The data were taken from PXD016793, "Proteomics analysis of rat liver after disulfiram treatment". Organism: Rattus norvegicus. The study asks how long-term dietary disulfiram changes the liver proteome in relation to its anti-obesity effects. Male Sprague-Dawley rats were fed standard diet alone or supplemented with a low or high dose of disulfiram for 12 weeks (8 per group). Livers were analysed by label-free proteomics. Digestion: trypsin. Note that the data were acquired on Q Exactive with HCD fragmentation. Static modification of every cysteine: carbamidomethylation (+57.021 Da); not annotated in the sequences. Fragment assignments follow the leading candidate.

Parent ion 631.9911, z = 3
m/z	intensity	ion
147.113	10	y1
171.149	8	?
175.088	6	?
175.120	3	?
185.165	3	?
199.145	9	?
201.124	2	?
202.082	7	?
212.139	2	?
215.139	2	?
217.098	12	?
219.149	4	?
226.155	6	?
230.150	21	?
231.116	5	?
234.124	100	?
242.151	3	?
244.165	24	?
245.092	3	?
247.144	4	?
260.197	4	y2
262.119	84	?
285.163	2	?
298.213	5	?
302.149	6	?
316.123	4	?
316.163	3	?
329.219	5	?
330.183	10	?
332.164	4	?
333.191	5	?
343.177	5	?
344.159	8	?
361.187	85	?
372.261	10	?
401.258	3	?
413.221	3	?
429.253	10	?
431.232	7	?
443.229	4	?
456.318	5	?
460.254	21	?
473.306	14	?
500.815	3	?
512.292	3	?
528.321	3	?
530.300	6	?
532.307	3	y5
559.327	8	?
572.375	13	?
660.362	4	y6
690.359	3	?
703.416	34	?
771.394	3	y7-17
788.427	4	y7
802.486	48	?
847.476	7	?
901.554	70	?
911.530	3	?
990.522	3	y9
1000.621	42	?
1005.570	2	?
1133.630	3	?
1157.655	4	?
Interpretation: EEYLQIGATTQQSQGLK
Reliability: good, 90%
Calculated mass: 1892.9480 Da
Mass error: +1.8 ppm
Explained intensity: 4%
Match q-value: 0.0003
Precursor neutral mass: 1892.951 Da
Order not shown by the fragments: E1-A8, S13-G15